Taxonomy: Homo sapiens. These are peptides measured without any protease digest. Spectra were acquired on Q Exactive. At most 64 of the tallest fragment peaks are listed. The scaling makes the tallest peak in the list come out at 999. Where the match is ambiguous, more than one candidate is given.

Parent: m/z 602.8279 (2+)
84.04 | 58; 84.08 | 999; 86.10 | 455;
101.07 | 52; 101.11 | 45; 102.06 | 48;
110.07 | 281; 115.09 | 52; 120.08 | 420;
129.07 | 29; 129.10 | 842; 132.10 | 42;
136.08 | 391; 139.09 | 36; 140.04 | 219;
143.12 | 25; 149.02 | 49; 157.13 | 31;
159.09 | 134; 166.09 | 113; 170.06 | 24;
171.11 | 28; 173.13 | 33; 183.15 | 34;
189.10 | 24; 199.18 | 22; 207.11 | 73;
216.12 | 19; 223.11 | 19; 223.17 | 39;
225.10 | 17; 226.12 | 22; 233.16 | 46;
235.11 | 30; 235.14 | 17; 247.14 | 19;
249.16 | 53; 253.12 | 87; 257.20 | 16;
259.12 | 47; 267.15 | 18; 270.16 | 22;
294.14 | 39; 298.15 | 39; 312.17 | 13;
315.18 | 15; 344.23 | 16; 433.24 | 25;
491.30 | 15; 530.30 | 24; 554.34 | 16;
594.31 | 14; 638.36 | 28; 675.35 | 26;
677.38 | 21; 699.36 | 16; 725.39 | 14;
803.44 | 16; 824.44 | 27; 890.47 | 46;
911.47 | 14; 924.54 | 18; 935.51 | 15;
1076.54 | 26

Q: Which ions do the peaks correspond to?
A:
166.09: y1 +F
253.12: y2 +S
675.35: y5 +KFF
803.44: y6 +K
890.47: y7 +S
315.18: b2 +KW
530.30: b4 +SK
235.11: y2-H2O
298.15: b2-NH3
935.51: b7-NH3
101.11: a1
594.31: precursor-NH3++
84.08: imm(K-NH3)
120.08: imm(F)
159.09: imm(W)

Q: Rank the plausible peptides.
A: {"KWSKKFFSF": "99%"}